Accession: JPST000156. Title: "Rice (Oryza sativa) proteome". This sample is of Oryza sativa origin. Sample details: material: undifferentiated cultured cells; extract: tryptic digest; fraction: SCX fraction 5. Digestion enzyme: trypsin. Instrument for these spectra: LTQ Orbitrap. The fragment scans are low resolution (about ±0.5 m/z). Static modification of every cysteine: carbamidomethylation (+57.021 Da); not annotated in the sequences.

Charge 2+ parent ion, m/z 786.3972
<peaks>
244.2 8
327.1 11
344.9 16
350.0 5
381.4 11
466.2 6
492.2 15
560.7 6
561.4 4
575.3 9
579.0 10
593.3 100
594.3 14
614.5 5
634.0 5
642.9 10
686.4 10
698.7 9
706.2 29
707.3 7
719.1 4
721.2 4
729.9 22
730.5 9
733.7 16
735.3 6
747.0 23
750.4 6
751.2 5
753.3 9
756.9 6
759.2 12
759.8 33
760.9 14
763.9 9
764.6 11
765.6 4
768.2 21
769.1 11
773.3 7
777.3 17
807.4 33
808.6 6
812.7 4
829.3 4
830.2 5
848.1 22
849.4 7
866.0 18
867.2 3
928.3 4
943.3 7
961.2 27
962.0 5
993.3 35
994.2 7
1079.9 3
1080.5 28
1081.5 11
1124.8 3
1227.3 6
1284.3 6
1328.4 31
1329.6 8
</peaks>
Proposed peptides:
1) [+42.0106]-ASSGFSWTLPDHPK [99%]
Modifications: acetylation on the N-terminus
Precursor mass error: +24.3 ppm
Bond coverage: 11 of 13
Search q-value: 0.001
Fragment assignments: 593.3 [y5+] | 993.3 [y8+] | 807.4 [y7+] | 1328.4 [b12+] | 706.2 [y6+] | 1080.5 [y9+] | 848.1 [b8-H2O+] | 729.9 [y13++] | 866.0 [b8+] | 777.3 [p-H2O++] | 344.9 [b4+] | 492.2 [b5+] | 594.3 [y5+ iso1] | 381.4 [y3+] | 1081.5 [y9+ iso1] | 327.1 [b4-H2O+] | 579.0 [b6+] | 642.9 [y11++] | 686.4 [y12++] | 575.3 [y5-H2O+] | 244.2 [y2+] | 1329.6 [b12+ iso1] | 707.3 [y6+ iso1] | 994.2 [y8+ iso1] | 1227.3 [y10+] | 808.6 [y7+ iso1] | 614.5 [y10++] | 867.2 [b8+ iso1]